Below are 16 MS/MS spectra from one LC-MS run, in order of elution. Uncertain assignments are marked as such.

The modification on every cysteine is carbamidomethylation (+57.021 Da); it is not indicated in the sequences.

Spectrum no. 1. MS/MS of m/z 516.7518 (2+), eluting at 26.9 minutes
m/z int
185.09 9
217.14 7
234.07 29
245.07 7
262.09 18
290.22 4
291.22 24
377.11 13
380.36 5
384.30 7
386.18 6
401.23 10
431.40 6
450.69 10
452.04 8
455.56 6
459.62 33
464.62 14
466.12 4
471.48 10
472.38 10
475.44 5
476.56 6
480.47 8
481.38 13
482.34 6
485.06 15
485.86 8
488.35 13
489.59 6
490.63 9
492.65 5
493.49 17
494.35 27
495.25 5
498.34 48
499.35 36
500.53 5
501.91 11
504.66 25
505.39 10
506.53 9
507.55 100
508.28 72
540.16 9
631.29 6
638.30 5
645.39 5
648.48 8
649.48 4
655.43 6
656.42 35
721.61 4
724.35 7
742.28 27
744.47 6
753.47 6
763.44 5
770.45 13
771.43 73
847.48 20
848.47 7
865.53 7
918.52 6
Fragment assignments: y2 (291.22); y5 (656.42); y6 (771.43); y6(2+) (386.18); y7 (918.52); y7(2+) (459.62); b2 (262.09); b3 (377.11); b4 (540.16); b6 (742.28); y5-H2O (638.30); y6-H2O (753.47); b2-NH3 (245.07); b6-H2O (724.35); a2 (234.07); parent-H2O(2+) (507.55)
Top hit: NFDYSDK(+8.01)K(+8.01) (very high)
Calculated mass: 1031.4895 Da
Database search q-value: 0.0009
Species: Staphylococcus aureus

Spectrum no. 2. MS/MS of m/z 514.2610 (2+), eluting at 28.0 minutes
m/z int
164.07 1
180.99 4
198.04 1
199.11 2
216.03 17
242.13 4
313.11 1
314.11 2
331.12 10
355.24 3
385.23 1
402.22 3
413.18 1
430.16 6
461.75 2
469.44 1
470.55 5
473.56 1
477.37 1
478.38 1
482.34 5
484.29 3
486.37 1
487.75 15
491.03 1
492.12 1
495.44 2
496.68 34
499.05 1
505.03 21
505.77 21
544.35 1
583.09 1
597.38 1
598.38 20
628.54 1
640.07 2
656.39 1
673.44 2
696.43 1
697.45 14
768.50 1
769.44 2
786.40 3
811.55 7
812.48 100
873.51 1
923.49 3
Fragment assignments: y2 (242.13); y3 (355.24); y4 (484.29); y5 (598.38); y6 (697.45); y7 (812.48); b2 (216.03); b3 (331.12); b4 (430.16); b7 (786.40); y8-NH3 (923.49); y8-H2O(2+) (461.75); b2-NH3 (199.11); b7-NH3 (769.44); a4 (402.22); parent-H2O(2+) (505.03)
Top hit: SQDVNELSK(+8.01) (very high)
Calculated mass: 1026.5073 Da
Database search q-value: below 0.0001
Species: Staphylococcus aureus

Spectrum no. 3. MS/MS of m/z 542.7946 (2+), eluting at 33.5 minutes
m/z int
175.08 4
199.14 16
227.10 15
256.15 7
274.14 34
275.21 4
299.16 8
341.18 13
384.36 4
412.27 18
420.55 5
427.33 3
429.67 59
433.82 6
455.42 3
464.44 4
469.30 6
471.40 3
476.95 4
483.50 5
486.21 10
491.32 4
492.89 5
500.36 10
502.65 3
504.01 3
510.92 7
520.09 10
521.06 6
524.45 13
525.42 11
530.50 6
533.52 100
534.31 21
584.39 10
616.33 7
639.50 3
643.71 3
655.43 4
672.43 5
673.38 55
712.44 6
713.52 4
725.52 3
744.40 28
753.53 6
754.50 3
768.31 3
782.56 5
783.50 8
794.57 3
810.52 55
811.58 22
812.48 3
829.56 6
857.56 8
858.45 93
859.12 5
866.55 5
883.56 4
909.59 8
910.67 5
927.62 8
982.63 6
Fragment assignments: y2 (256.15); y6 (673.38); y7 (744.40); y8 (858.45); y8(2+) (429.67); y9(2+) (486.21); b2 (227.10); b3 (341.18); b4 (412.27); b8 (829.56); b7-H2O (712.44); a2 (199.14); a4 (384.36); parent-H2O(2+) (533.52)
Top hit: LINAGM(+15.99)NVAR(+10.01) (very high)
Calculated mass: 1083.5734 Da
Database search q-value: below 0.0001
Species: Staphylococcus aureus

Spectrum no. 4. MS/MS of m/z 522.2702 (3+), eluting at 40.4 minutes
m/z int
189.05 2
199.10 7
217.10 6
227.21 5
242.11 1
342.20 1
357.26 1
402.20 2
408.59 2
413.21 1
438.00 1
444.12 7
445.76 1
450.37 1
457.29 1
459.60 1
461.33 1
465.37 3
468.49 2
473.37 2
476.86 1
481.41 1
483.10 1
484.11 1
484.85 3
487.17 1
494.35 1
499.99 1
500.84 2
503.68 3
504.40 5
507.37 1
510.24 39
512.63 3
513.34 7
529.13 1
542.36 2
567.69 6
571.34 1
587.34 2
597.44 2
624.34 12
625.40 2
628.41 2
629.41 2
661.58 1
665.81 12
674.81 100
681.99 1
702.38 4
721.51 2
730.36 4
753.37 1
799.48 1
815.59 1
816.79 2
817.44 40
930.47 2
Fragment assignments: y5 (542.36); y9(2+) (484.85); y10(2+) (567.69); y11(2+) (624.34); y12(2+) (674.81); b2 (217.10); y12-H2O(2+) (665.81); y13-H2O(2+) (730.36); b2-H2O (199.10); a2 (189.05)
Top hit: SETIR(+10.01)PELSNASDK(+8.01) (very high)
Calculated mass: 1563.7859 Da
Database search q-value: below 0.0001
Species: Staphylococcus aureus

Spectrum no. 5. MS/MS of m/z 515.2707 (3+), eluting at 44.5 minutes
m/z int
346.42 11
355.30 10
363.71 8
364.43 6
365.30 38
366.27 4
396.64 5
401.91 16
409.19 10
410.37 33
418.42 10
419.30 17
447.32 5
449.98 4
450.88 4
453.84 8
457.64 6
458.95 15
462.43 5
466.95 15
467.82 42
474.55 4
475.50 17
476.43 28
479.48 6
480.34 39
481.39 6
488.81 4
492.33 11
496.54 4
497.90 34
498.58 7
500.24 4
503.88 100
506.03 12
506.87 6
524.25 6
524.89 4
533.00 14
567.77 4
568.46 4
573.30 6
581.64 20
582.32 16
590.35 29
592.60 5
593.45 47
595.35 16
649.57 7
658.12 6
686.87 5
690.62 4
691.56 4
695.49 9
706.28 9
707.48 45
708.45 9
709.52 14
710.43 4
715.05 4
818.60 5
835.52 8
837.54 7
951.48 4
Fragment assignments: y3 (365.30); y4 (480.34); y5 (593.45); y6 (707.48); y7 (835.52); y7(2+) (418.42); y8(2+) (475.50); y9(2+) (524.89); b5 (595.35); b6 (709.52); b6(2+) (355.30); b7 (837.54); b7(2+) (419.30); b8 (951.48); b8(2+) (476.43); b9(2+) (533.00); b10(2+) (590.35); b12(2+) (695.49); y4-H2O (462.43); b6-H2O(2+) (346.42); b7-H2O(2+) (410.37); y3+i (366.27); y4+i (481.39); y6+i (708.45); b6+i (710.43)
Top hit: TQHEVNQNIDPLK(+8.01) (very high)
Calculated mass: 1542.7882 Da
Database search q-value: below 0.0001
Species: Staphylococcus aureus

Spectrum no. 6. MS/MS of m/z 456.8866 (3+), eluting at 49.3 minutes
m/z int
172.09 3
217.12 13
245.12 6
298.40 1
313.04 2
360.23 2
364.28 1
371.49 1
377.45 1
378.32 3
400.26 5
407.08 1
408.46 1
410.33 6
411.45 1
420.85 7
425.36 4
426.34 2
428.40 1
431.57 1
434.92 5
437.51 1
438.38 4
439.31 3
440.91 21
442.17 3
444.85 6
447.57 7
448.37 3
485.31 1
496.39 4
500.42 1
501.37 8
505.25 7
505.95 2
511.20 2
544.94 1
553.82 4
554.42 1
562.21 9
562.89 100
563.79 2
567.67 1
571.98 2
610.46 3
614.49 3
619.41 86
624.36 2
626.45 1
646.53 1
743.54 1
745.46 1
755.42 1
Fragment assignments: y3 (400.26); y4 (501.37); y5 (614.49); y7(2+) (440.91); y8(2+) (505.25); y9(2+) (562.89); y10(2+) (619.41); b2 (245.12); b6(2+) (378.32); b7(2+) (434.92); a2 (217.12)
Top hit: MLDEHEITSQR(+10.01) (very high)
Calculated mass: 1367.6379 Da
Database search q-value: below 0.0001
Species: Staphylococcus aureus

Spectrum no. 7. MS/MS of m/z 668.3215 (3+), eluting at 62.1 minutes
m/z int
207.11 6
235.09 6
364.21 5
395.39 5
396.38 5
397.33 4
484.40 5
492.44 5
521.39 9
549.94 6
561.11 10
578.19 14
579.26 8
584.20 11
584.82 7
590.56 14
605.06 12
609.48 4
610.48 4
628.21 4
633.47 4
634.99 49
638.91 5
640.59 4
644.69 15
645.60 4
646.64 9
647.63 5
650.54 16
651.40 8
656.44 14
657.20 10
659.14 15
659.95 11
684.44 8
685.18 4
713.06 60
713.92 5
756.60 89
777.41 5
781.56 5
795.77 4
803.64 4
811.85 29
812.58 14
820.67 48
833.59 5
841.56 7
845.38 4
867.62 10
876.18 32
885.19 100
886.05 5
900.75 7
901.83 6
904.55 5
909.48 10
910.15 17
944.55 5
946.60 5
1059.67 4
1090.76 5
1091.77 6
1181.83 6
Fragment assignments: y4 (484.40); y7 (833.59); y8 (904.55); y9(2+) (521.39); y10(2+) (578.19); y11(2+) (634.99); y12(2+) (684.44); y13(2+) (713.06); y14(2+) (756.60); y15(2+) (820.67); y16(2+) (885.19); y16(3+) (590.56); y17(3+) (644.69); b2 (235.09); b3 (364.21); b15(2+) (795.77); b16(2+) (845.38); b17(2+) (910.15); y16-H2O(2+) (876.18); b5-H2O (561.11); y15-NH3(2+) or y15-H2O(2+) (811.85)
Top hit: AYEQSGVNIHAGYEAVER(+10.01) (very high)
Calculated mass: 2001.9420 Da
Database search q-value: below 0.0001
Species: Staphylococcus aureus

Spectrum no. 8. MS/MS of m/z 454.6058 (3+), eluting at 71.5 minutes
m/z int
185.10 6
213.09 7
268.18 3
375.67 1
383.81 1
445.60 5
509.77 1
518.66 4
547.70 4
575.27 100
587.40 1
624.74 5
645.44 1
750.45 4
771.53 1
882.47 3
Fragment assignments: y2 (268.18); y7 (771.53); y9(2+) (518.66); y10(2+) (575.27); y11(2+) (624.74); b2 (213.09); b10(2+) (547.70); a2 (185.10)
Top hit: LVIEK(+8.01)PFGSDLK(+8.01) (high)
Calculated mass: 1360.7937 Da
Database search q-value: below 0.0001
Species: Staphylococcus aureus

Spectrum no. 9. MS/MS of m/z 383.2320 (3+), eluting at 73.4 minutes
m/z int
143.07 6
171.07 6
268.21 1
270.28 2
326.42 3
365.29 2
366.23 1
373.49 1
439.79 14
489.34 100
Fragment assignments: y7(2+) (439.79); y8(2+) (489.34); b2 (171.07); a2 (143.07)
Top hit: GIVDLDTLK(+8.01)R(+10.01) (high)
Calculated mass: 1146.6727 Da
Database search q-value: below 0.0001
Species: Staphylococcus aureus

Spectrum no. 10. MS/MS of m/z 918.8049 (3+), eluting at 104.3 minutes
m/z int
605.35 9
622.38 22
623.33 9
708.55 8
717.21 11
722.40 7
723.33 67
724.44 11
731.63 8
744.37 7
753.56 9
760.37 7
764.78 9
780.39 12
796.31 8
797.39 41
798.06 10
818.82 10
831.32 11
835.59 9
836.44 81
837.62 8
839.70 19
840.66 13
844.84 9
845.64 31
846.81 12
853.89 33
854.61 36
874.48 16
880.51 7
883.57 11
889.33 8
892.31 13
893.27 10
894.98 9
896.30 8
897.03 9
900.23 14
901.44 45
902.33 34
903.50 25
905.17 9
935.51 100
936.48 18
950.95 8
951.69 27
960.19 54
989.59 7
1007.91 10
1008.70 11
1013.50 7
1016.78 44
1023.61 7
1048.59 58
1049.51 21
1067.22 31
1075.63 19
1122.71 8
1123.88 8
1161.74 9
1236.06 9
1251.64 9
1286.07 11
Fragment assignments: y4 (622.38); y5 (723.33); y6 (836.44); y7 (935.51); y8 (1048.59); y9 (1161.74); y18(2+) (1075.63); y19(3+) (760.37); b5 (605.35); b9 (1023.61); b10 (1122.71); b14(2+) (797.39); b15(2+) (853.89); b17(2+) (960.19); b18(2+) (1016.78); b19(2+) (1067.22); y4+i (623.33); y5+i (724.44); y6+i (837.62); y7+i (936.48); y8+i (1049.51)
Top hit: AELYQPAHLVQNNDIIVITCNYR(+10.01) (high)
Calculated mass: 2753.3835 Da
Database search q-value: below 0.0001
Species: Staphylococcus aureus

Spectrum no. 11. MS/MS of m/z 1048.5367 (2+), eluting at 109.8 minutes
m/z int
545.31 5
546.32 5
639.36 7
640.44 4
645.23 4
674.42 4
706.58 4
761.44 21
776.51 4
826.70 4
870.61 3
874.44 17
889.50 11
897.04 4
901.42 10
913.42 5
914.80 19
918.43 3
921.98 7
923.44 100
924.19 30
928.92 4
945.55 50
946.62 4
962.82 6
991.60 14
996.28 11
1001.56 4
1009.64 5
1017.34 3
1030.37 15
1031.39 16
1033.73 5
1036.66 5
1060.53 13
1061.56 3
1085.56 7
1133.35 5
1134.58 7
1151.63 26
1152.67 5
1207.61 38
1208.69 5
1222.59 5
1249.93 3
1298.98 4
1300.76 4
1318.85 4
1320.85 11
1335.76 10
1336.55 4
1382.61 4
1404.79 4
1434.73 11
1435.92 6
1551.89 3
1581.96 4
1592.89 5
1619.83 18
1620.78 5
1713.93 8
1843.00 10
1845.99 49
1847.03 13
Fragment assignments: y4 (546.32); y5 (674.42); y6 (761.44); y7 (874.44); y8 (945.55); y9 (1060.53); y10 (1207.61); y11 (1320.85); y12 (1434.73); y14 (1619.83); y16 (1845.99); y16(2+) (923.44); y17(2+) (991.60); b7 (776.51); b8 (889.50); b9 (1036.66); b10 (1151.63); b11 (1222.59); b12 (1335.76); b15 (1713.93); b16 (1843.00); b6-NH3 (645.23); b10-NH3 (1134.58); b13-H2O (1404.79); y8+i (946.62); y9+i (1061.56); b10+i (1152.67); y10+i (1208.69); y12+i (1435.92); y14+i (1620.78); y16+i (1847.03)
Top hit: NK(+8.01)PEGQNIFDALSQYEVK(+8.01) (very high)
Calculated mass: 2095.0557 Da
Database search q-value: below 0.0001
Species: Staphylococcus aureus

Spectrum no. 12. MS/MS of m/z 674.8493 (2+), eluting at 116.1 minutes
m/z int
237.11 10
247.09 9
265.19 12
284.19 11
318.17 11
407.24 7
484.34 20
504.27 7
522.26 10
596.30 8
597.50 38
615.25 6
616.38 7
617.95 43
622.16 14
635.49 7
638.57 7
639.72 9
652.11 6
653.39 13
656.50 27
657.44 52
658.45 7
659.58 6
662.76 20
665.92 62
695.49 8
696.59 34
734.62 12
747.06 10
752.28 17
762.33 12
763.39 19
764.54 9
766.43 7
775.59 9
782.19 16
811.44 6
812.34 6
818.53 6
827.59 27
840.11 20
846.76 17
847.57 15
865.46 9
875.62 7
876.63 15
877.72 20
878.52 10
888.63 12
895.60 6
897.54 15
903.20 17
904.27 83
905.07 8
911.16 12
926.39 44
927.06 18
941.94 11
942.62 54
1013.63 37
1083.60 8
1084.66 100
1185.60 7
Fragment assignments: y4 (484.34); y5 (597.50); y6 (696.59); y7 (827.59); y8 (942.62); y9 (1013.63); y10 (1084.66); y11 (1185.60); b2 (265.19); b4 (407.24); b5 (522.26); b6 (653.39); b7 (752.28); b8 (865.46); b3-H2O (318.17); b5-H2O (504.27); a2 (237.11); parent-H2O(2+) (665.92)
Top hit: YTAADMVIDTLK(+8.01) (very high)
Calculated mass: 1347.6836 Da
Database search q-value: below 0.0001
Species: Staphylococcus aureus

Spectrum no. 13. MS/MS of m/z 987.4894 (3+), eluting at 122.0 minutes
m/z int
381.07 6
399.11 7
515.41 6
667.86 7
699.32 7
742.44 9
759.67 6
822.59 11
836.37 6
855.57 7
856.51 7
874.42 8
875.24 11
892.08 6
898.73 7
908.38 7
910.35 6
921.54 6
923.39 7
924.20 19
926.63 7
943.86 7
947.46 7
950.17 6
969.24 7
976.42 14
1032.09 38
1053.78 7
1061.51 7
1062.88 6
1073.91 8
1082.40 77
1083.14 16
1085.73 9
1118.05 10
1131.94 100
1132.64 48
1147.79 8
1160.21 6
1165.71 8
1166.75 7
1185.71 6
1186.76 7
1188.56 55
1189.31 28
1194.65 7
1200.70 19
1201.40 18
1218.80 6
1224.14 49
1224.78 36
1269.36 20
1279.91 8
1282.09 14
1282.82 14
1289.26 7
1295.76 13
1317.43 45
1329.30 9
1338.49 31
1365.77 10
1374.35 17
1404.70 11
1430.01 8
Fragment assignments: none made
Top hit: no reliable match

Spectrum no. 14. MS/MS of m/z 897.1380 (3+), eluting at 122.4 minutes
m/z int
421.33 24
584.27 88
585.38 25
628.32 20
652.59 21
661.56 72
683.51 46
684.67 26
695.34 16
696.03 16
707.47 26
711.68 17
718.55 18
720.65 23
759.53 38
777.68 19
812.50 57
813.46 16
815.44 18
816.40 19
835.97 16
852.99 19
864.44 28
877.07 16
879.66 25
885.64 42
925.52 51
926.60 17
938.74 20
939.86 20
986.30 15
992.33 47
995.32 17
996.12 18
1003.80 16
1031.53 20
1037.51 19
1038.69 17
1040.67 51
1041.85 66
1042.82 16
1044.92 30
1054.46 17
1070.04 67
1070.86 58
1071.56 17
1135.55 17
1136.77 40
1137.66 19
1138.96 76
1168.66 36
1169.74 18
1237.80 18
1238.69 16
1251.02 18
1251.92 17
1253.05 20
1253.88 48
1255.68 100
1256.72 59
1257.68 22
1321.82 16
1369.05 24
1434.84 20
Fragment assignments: y3 (421.33); y4 (584.27); y5 (683.51); y6 (812.50); y7 (925.52); y8 (1040.67); y9 (1168.66); y10 (1255.68); y12(2+) (720.65); y13(2+) (777.68); y18(2+) (992.33); y19(2+) (1041.85); y20(2+) (1070.04); y21(2+) (1138.96); y21(3+) (759.53); y25(3+) (864.44); b8 (707.47); b12 (1037.51); b13 (1136.77); b15 (1321.82); b15(2+) (661.56); b16 (1434.84); b15-H2O(2+) (652.59); b21-H2O(2+) (995.32); y23(3+) or b18-H2O(2+) (816.40); y4+i (585.38); y5+i (684.67); y6+i (813.46); y7+i (926.60); b13+i (1137.66); y9+i (1169.74); y10+i (1256.72)
Top hit: VSGGLHGVGSSVVNALSQDLEVYVHR(+10.01) (very high)
Calculated mass: 2688.3859 Da
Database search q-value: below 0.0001

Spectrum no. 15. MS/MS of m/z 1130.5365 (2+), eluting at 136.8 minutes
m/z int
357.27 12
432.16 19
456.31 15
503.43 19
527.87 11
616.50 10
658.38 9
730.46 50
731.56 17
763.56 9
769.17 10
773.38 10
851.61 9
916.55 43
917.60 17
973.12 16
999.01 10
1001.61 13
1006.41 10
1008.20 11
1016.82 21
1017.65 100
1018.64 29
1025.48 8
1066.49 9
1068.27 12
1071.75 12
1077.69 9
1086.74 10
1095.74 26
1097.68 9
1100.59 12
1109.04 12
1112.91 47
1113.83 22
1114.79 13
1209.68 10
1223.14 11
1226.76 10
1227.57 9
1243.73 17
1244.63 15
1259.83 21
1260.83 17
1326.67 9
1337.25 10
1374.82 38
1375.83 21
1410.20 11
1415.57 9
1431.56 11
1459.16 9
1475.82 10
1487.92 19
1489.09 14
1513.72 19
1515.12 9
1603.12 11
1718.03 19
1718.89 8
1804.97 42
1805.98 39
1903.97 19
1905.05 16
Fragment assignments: y4 (432.16); y5 (503.43); y6 (616.50); y7 (730.46); y8 (916.55); y9 (1017.65); y11 (1259.83); y12 (1374.82); y13 (1487.92); y14 (1603.12); y15 (1718.03); y16 (1804.97); y17 (1903.97); y18(2+) (1016.82); b3 (357.27); b4 (456.31); b6 (658.38); b7 (773.38); b9 (1001.61); b11 (1243.73); b11-NH3 (1226.76); b12-H2O (1326.67); b13-NH3 (1513.72); y7+i (731.56); y8+i (917.60); y9+i (1018.64); b11-NH3+i (1227.57); b11+i (1244.63); y11+i (1260.83); y12+i (1375.83); y13+i (1489.09); y15+i (1718.89); y16+i (1805.98); y17+i (1905.05)
Top hit: NNQVSDDLDEITWNLAGGYK(+8.01) (very high)
Calculated mass: 2259.0535 Da
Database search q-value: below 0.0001
Species: Staphylococcus aureus

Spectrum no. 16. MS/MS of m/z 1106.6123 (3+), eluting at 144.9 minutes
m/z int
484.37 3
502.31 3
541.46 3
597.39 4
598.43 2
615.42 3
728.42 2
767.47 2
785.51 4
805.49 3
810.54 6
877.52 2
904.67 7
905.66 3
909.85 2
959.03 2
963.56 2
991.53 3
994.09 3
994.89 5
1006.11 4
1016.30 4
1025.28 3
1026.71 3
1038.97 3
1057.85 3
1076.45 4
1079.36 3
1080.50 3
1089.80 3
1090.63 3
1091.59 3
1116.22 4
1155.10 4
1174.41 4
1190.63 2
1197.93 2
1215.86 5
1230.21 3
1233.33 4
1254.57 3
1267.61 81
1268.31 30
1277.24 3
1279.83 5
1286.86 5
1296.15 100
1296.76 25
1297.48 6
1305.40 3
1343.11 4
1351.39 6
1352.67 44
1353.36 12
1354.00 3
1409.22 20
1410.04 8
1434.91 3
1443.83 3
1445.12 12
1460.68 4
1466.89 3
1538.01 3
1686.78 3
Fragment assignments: y8 (904.67); y25(2+) (1296.15); y26(2+) (1352.67); y27(2+) (1409.22); b5 (502.31); b6 (615.42); b7 (728.42); b8 (785.51); b6-H2O (597.39); b8-H2O (767.47); b14 or y24(2+) (1267.61); y8+i (905.66)
Top hit: MLSVAIIGPGAVGTTIAYELQQSLPHTTLIGR(+10.01) (high)
Calculated mass: 3316.8093 Da
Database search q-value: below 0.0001
Species: Staphylococcus aureus

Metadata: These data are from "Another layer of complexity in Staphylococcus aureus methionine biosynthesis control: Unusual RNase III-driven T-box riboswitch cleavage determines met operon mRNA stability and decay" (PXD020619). The sample analysed here came from Staphylococcus aureus subsp. aureus str. Newman. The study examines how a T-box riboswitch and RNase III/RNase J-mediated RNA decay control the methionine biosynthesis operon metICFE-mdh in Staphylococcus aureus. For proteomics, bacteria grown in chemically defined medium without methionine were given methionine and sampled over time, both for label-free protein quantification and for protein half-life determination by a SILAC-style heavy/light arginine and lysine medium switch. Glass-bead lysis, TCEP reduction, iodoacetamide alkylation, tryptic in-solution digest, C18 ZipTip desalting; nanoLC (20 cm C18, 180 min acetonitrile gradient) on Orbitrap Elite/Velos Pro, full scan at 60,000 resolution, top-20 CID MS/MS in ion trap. The peptides result from digestion with trypsin. MS/MS fragmentation: CID. MS2 resolution: low (0.5 m/z tolerance).